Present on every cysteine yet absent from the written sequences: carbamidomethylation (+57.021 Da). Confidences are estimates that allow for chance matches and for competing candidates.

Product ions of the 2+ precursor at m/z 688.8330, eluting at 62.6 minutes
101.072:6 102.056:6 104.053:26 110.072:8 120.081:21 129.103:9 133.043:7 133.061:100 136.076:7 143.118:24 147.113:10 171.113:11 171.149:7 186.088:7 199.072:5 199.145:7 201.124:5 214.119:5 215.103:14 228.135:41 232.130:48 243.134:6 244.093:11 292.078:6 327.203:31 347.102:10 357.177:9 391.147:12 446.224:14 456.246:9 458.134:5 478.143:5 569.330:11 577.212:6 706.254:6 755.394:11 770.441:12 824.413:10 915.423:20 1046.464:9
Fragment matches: 133.061 = y1 +N, 232.130 = y2 +V, 228.135 = b2 +IN, 327.203 = b3 +V, 569.330 = b5 +LE, 755.394 = b7 +GE, 915.423 = b8 +C, 1046.464 = b9 +M, 214.119 = y2-H2O, 215.103 = y2-NH3, 171.149 = internal-VV-CO, 199.145 = internal-VV, 243.134 = internal-LE, 292.078 = internal-CM, 347.102 = internal-GEC, 391.147 = internal-CMV, 456.246 = internal-NVLE, 478.143 = internal-GECM, 102.056 = Imm-E, 104.053 = Imm-M, 133.043 = Imm-C(cam)
Sequence: INVLEGECMVVN - 0.99
Chemical formula: C57H97N15O20S2
Monoisotopic mass: 1375.6476 Da
Mass error: +2.8 ppm
Share of listed intensity explained: 68%
Cleavages seen: 8 of 11
Precursor neutral mass: 1375.651 Da
Termini: one end was not made by the enzyme
Residues the ladder does not order: I1-N2, L4-E5, G6-E7

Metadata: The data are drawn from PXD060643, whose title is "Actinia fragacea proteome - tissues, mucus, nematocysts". This one is from Actinia fragacea. Experimental condition: extract: SDT buffer protein extract, trypsin digest. Enzymatic digestion was performed using trypsin. For these measurements the instrument was Q Exactive HF and fragmentation was done by HCD.